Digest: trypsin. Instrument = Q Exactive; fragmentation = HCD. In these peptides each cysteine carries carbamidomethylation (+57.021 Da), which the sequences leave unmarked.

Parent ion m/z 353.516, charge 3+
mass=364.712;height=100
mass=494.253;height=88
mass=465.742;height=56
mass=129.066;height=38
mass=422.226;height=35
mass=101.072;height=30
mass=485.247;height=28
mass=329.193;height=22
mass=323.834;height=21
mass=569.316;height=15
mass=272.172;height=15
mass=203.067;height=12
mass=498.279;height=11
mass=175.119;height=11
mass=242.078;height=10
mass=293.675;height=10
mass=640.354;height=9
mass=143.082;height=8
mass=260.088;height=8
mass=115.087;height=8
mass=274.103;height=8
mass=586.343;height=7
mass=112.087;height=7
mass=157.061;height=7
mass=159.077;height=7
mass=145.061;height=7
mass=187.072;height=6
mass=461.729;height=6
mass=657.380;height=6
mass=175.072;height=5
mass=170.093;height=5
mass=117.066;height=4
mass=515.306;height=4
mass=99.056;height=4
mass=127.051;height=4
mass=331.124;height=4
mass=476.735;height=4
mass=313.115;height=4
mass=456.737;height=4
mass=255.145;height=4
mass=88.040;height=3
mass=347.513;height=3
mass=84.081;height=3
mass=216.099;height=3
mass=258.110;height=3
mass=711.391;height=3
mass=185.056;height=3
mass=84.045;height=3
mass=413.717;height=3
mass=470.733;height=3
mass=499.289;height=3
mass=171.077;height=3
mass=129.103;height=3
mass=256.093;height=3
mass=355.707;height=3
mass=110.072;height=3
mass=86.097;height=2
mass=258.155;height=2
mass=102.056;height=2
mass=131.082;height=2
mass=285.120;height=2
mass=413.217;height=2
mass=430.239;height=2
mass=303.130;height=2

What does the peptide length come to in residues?
Length: 11 residues.

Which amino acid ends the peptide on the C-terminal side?
Arginine, R.

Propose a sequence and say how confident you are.
AGSDAAASRPR - 99%

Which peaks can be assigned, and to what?
immonium D (88.04) | a2 (101.07) | immonium R-NH3 (112.09) | int AA-CO (115.09) | int GS-CO (117.07) | int GS-H2O (127.05) | b2 (129.07) | int AS-CO (131.08) | int AA (143.08) | int GS (145.06) | int AS (159.08) | int SD-CO (175.07) | y1 (175.12) | int SD-H2O (185.06) | int DA (187.07) | int SD (203.07) | b3 (216.10) | int GSD-H2O (242.08) | y2-NH3 (255.15) | int SDA-H2O (256.09) | int DAA (258.11) | y4++ (258.16) | int GSD (260.09) | y2 (272.17) | int SDA (274.10) | y5++ (293.68) | a4 (303.13) | b4-H2O (313.12) | y6++ (329.19) | b4 (331.12) | parent-H2O+++ (347.51) | y7-H2O++ (355.71) | y7++ (364.71) | y8-H2O++ (413.22) | y8-NH3++ (413.72) | y8++ (422.23) | y9-H2O++ (456.74) | y9++ (465.74) | y10-H2O++ (485.25) | y10++ (494.25) | y4-NH3 (498.28) | y4 (515.31) | y5-NH3 (569.32) | y5 (586.34) | y6-NH3 (640.35) | y6 (657.38) | y7-NH3 (711.39)